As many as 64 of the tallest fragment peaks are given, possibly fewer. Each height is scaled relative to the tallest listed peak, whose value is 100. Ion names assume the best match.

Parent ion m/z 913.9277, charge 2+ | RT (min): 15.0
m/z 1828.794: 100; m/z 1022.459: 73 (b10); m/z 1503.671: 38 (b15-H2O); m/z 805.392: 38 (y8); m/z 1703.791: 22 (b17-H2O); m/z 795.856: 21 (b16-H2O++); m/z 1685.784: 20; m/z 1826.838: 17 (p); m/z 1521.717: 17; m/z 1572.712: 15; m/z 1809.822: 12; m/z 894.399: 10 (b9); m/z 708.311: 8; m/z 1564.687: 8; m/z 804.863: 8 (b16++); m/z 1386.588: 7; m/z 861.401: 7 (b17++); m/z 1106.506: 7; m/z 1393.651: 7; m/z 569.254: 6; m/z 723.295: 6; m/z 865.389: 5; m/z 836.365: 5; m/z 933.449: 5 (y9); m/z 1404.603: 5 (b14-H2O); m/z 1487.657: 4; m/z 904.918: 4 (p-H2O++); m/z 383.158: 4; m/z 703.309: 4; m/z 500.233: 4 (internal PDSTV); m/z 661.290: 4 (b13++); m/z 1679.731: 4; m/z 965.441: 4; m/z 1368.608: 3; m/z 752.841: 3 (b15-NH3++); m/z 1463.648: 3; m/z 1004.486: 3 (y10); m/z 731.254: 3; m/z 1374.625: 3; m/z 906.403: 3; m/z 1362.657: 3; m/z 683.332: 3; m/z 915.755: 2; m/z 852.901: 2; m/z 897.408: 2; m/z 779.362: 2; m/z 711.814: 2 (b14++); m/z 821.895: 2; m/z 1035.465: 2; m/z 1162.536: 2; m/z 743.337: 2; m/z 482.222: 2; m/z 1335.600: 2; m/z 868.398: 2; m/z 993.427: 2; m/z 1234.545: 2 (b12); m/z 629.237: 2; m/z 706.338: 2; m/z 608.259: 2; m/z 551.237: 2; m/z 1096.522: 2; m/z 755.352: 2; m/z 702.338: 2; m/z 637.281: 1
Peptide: HPANTSTNAQPDSTVSLS, probability 0.99
Mods: none | Elemental formula: C74H119N23O31 | Monoisotopic mass: 1825.8442 Da | Cleavages seen: 8 of 17 | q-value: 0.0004 | Peptide ends: one end was not made by the enzyme | Order taken from the database: H1-N8, P11-D12, V15-S16

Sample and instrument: The origin of the sample is Periconia digitata. Conditions of this sample: strain: Y3 (CNCM I-4278); material: mycelium. Enzyme used for proteolysis: trypsin. Spectra were acquired on timsTOF Pro.